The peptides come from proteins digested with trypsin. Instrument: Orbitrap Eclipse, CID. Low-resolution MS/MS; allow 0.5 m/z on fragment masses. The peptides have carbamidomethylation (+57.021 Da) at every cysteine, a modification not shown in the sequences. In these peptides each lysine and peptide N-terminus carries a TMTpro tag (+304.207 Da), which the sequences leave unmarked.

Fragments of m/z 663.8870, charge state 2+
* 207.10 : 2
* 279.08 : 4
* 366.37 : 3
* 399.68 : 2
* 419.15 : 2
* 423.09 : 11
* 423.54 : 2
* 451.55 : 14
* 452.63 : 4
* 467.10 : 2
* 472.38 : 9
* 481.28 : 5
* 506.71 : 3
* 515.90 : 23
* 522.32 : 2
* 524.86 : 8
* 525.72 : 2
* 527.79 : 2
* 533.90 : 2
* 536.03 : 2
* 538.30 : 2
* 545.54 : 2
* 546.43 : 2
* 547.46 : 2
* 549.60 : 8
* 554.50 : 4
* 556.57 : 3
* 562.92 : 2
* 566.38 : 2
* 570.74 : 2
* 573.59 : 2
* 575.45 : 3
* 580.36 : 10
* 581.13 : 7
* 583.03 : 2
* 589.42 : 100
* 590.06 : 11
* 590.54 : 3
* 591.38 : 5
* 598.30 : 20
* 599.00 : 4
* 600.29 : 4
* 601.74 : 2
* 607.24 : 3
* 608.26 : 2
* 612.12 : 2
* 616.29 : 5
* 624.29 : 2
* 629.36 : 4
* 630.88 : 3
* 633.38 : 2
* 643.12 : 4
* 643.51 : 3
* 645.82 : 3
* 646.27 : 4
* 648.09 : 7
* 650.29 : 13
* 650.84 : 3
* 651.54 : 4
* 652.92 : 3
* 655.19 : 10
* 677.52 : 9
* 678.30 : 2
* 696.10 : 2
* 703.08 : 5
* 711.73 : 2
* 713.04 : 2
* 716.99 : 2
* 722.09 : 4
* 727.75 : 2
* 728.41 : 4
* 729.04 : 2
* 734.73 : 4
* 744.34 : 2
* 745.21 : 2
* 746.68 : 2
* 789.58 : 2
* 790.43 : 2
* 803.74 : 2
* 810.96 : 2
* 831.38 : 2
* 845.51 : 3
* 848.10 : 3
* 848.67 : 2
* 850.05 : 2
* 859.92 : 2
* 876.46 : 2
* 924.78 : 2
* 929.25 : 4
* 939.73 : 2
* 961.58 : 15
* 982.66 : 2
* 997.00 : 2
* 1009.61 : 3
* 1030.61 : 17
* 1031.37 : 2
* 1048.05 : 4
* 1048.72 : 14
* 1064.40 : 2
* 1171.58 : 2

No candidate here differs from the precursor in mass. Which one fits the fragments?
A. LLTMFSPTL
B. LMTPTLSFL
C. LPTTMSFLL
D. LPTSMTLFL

It's B: LMTPTLSFL.

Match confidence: firm, 99%
Peak identities:
y2	279.08
y3	366.37
y5	580.36
b3	650.29
prec-H2O++	655.19
y6	677.52
b5	848.67
b6	961.58
b7-H2O	1030.61
b7	1048.72